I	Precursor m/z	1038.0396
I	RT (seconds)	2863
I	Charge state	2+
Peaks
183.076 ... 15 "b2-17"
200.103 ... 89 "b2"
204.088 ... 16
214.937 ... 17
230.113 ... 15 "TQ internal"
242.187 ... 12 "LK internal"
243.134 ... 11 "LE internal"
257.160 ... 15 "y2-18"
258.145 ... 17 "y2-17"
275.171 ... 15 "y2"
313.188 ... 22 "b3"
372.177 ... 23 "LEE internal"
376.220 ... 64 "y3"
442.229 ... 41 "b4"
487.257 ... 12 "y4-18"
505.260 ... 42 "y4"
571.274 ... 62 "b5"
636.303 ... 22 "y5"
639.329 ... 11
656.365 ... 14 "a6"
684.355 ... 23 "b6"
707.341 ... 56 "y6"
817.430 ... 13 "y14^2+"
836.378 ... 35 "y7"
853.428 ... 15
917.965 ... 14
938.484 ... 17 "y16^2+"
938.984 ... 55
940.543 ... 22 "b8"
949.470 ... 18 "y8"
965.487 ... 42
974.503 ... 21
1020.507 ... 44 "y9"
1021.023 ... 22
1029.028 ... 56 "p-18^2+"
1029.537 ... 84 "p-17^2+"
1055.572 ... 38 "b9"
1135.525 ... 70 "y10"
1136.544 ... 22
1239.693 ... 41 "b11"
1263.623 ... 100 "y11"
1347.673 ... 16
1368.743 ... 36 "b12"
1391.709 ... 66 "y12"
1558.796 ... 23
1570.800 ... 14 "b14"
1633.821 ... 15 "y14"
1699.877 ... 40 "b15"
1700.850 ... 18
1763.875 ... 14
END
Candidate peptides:
1. AQLEELKKDALEAMETQK | firm
Mods: none; Mass error: +1.5 ppm; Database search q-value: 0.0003; Residues whose order the peaks leave open: A1-Q2, Q17-K18

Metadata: Proteolysis: trypsin. The instrument used was Q Exactive HF.